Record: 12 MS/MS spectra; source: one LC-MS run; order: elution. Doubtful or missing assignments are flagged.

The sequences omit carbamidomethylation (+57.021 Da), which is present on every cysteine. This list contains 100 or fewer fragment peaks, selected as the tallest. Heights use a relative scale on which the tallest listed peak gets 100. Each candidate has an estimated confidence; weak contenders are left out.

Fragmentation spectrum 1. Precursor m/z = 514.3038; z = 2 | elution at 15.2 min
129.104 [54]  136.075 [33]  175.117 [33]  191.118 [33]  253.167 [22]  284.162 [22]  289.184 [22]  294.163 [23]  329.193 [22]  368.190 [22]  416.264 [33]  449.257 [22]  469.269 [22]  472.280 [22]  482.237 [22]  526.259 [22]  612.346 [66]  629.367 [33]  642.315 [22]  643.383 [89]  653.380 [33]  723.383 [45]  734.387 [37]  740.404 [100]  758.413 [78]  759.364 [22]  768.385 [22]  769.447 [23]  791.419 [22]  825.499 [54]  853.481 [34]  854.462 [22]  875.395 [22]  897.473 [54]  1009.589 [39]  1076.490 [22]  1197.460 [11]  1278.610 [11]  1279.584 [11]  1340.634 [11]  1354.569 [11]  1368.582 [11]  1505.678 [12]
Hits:
1. IRDLNQIR - moderate, 80%
Assignments: {"175.117": "y_1+", "416.264": "y_3+", "643.383": "y_5+", "758.413": "y_6+", "612.346": "b_5+", "740.404": "b_6+", "853.481": "b_7+", "897.473": "y_7-NH3+", "449.257": "y_7-NH3++", "253.167": "b_2-NH3+", "368.190": "b_3-NH3+", "723.383": "b_6-NH3+"}

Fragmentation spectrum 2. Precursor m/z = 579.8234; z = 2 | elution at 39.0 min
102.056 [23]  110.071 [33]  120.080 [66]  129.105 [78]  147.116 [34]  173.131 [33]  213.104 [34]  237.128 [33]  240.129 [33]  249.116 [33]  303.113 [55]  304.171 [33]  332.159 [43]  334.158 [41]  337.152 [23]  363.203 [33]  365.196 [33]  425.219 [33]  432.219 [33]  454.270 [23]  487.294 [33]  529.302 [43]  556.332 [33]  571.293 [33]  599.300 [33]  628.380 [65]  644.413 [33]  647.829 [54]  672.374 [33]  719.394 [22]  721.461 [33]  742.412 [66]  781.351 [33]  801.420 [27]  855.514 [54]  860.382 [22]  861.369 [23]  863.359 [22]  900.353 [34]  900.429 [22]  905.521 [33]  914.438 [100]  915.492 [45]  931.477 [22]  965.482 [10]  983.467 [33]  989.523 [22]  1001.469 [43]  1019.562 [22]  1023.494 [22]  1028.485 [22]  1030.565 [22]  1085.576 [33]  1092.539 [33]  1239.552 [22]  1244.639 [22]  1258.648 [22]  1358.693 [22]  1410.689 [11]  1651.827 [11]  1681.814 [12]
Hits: unassigned

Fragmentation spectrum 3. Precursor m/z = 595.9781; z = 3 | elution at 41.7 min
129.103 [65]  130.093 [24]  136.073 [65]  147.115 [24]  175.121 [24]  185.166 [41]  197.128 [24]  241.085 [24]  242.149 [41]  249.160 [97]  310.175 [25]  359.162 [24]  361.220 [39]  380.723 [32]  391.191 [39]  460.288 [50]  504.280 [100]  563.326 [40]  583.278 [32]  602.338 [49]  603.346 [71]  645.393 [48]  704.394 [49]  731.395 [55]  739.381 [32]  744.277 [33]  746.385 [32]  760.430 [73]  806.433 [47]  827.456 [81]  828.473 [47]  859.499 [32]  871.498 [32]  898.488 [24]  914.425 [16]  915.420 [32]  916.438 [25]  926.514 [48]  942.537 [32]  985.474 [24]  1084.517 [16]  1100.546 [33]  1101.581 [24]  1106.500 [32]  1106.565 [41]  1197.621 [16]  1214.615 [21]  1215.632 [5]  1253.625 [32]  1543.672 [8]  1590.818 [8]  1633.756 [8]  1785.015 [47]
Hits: unidentified

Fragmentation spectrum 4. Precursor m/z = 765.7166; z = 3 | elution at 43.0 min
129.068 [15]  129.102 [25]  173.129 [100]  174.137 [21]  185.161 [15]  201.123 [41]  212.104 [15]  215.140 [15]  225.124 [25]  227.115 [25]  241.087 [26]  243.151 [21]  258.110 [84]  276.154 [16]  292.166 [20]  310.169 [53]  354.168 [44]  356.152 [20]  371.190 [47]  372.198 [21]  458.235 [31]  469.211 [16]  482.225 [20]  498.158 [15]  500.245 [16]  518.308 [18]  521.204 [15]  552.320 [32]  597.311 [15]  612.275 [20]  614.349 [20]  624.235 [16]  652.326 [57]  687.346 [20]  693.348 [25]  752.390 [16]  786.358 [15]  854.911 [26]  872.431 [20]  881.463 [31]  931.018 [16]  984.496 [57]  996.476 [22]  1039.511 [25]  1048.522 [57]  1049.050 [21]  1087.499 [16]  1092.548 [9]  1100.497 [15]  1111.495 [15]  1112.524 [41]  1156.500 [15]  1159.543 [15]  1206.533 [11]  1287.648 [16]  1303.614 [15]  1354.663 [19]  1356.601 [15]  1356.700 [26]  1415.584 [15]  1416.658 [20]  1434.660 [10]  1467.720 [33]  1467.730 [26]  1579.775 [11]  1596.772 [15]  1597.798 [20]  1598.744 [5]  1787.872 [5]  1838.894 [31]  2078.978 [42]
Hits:
1. SLQEIQELDKDDESLNKYK - high, 85%
Assignments: {"552.320": "y_4+", "881.463": "y_7+", "1354.663": "y_11+", "1467.730": "y_12+", "1596.772": "y_13+", "201.123": "b_2+", "872.431": "b_15++", "129.102": "y_1-H2O+", "292.166": "y_2-H2O+", "1579.775": "y_13-NH3+", "1039.511": "b_9-NH3+", "984.496": "b_17-H2O++", "173.129": "a_2+", "371.190": "int LQE"}

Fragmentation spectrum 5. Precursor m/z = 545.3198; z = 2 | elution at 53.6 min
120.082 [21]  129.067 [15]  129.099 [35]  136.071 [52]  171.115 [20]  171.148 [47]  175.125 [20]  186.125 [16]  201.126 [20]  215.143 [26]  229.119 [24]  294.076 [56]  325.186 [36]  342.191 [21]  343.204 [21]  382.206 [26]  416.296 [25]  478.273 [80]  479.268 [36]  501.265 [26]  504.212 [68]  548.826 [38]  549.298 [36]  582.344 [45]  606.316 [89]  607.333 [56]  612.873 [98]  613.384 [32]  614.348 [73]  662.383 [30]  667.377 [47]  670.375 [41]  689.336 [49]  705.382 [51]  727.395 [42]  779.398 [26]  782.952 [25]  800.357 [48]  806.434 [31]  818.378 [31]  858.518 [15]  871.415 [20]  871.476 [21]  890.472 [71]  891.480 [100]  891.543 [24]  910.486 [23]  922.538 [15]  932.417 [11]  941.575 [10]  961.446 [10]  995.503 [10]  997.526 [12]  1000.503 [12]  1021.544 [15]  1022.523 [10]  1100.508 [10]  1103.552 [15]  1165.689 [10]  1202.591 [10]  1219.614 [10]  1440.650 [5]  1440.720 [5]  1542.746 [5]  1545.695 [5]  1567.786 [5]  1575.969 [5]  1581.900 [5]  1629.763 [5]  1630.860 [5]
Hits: unidentified

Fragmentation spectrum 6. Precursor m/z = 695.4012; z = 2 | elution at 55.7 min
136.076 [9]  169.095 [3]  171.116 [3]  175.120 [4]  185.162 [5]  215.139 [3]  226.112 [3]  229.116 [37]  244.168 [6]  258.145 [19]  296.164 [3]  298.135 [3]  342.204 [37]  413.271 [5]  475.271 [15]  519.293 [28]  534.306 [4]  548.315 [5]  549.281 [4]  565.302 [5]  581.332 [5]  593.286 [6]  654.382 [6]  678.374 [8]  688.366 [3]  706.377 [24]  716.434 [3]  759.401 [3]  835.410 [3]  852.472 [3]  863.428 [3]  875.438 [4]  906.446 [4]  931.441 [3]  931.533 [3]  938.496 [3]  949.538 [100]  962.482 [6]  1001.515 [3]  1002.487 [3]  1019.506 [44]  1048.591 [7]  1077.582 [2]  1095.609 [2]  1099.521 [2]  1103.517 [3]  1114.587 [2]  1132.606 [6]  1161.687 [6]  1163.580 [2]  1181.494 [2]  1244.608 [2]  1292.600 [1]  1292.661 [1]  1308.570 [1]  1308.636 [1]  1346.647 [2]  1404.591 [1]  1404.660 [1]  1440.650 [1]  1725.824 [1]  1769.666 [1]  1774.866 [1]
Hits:
1. VELVPPTPAEIPK - very high, 99%
Assignments: {"244.168": "y_2+", "654.382": "y_6+", "852.472": "y_8+", "949.538": "y_9+", "475.271": "y_9++", "1048.591": "y_10+", "1161.687": "y_11+", "229.116": "b_2+", "342.204": "b_3+", "931.533": "y_9-H2O+", "169.095": "int PA"}

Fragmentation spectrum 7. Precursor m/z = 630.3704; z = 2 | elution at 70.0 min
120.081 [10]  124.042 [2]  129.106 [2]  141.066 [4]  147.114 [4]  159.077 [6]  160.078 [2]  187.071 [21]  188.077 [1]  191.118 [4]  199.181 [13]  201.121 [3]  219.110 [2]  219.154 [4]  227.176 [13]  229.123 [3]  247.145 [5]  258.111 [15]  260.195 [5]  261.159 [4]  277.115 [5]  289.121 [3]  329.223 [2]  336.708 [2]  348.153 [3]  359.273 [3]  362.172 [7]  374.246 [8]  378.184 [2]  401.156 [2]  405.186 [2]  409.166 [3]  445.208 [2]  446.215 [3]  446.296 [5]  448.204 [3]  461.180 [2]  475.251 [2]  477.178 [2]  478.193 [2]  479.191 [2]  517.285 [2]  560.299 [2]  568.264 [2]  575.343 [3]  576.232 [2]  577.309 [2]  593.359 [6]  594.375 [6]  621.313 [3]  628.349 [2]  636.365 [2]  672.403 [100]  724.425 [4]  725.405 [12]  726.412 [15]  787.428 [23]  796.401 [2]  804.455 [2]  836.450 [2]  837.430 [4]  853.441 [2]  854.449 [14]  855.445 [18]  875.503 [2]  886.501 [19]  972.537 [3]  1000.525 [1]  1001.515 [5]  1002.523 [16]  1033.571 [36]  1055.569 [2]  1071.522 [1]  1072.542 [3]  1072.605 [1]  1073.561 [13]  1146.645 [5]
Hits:
1. ILFVDPSLTVR - very high, 99%
Assignments: {"575.343": "y_5+", "672.403": "y_6+", "336.708": "y_6++", "787.428": "y_7+", "886.501": "y_8+", "1033.571": "y_9+", "517.285": "y_9++", "1146.645": "y_10+", "227.176": "b_2+", "374.246": "b_3+", "199.181": "a_2+", "247.145": "int FV", "261.159": "int LF", "362.172": "int FVD", "475.251": "int LFVD", "120.081": "imm. F"}

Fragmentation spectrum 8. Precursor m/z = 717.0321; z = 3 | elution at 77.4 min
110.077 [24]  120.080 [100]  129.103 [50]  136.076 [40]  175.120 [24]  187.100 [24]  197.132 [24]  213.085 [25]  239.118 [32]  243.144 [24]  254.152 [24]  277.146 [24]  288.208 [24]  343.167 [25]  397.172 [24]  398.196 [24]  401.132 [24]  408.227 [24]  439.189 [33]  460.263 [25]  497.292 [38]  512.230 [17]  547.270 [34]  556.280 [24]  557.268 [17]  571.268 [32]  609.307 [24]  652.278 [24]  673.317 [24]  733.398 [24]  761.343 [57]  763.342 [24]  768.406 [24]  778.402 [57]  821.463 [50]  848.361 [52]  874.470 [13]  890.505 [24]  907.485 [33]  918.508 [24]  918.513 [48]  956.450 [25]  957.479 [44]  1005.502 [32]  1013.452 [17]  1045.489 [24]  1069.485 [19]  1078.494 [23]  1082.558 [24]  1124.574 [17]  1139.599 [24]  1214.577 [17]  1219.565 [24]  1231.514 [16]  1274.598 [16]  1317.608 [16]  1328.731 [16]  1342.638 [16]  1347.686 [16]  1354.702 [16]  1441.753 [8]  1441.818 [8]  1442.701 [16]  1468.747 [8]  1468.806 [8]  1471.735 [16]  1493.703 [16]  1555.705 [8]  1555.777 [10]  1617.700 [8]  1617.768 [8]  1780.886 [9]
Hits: unassigned

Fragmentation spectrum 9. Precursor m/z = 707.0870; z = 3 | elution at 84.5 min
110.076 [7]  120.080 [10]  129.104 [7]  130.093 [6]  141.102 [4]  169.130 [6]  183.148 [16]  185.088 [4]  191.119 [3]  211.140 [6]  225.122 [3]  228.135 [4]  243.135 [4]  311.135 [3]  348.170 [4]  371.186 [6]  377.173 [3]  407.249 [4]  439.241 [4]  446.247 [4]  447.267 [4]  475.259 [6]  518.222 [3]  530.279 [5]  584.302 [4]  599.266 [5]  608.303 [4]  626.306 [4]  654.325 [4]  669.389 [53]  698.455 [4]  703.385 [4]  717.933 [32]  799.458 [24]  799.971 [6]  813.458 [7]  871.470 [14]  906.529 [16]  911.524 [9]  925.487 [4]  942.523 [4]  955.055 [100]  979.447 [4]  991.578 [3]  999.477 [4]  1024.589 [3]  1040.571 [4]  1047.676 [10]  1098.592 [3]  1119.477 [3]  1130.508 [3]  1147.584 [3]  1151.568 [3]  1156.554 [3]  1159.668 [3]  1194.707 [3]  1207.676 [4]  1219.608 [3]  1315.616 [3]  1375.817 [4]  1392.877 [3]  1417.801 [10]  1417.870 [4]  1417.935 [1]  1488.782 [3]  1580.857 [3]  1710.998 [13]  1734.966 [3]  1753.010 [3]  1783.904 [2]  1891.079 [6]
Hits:
1. IPPTIYPICPLRPILLSR - high, 90%
Assignments: {"698.455": "y_6+", "717.933": "y_12++", "799.458": "y_13++", "1710.998": "y_14+", "906.529": "y_15++", "955.055": "y_16++", "669.389": "y_17+++", "211.140": "b_2+", "1047.676": "y_9-NH3+", "1891.079": "y_16-H2O+", "183.148": "a_2+"}

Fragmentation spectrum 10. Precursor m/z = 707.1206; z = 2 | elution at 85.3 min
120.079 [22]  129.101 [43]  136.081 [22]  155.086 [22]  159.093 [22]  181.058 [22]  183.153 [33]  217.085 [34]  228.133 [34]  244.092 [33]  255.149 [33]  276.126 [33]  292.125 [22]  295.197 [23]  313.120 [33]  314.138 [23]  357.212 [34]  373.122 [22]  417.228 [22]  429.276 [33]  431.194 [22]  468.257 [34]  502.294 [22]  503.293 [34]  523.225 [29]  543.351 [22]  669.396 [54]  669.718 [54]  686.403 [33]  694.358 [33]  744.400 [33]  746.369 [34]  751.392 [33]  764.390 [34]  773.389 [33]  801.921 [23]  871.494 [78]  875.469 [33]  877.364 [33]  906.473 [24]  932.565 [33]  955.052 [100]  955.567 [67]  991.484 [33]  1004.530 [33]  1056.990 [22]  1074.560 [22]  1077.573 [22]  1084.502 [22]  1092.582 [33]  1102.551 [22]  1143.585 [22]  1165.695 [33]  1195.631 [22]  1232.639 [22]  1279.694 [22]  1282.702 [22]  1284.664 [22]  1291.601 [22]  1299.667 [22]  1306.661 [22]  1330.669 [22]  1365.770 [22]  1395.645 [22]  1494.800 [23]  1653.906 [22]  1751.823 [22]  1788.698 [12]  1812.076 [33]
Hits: no peptide assigned

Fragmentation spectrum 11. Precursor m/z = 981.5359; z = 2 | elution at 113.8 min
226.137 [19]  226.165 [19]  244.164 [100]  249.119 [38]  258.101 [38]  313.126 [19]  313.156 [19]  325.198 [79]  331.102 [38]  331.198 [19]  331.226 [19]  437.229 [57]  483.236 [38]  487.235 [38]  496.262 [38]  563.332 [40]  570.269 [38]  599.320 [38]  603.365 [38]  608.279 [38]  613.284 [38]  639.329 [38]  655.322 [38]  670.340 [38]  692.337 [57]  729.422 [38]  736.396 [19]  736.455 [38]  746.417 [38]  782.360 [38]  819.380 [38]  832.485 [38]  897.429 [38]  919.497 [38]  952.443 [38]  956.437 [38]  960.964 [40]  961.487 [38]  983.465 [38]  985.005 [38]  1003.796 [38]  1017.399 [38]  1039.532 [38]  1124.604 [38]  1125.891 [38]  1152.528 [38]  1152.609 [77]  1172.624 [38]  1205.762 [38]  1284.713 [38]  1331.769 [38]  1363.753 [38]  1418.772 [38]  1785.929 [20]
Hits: none found

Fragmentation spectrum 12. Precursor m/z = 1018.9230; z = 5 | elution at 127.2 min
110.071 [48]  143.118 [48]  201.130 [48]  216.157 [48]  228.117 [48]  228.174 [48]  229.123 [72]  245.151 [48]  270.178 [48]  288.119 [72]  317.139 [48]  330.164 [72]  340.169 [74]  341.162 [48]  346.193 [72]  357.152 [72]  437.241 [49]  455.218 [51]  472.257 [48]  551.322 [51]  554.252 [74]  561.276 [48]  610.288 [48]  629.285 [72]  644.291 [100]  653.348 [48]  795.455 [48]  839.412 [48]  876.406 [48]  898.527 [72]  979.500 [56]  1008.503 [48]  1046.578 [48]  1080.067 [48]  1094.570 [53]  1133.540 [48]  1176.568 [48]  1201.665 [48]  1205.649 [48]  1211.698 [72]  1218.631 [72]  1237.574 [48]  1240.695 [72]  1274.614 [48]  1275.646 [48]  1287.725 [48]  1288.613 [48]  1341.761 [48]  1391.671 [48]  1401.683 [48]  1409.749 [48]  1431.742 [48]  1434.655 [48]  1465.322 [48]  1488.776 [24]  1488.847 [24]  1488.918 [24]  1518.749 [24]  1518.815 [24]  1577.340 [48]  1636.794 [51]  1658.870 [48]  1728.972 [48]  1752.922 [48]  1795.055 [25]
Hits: unknown

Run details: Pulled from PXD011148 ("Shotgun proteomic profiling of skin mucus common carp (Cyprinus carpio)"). organism=Cyprinus carpio. The sample: material: skin mucus; treatment: Ichthyophthirius multifiliis exposure by cohabitation; time: 1 day post-exposure; group: exposed 1 day. The enzyme used for digestion was trypsin. Data were collected on TripleTOF 5600.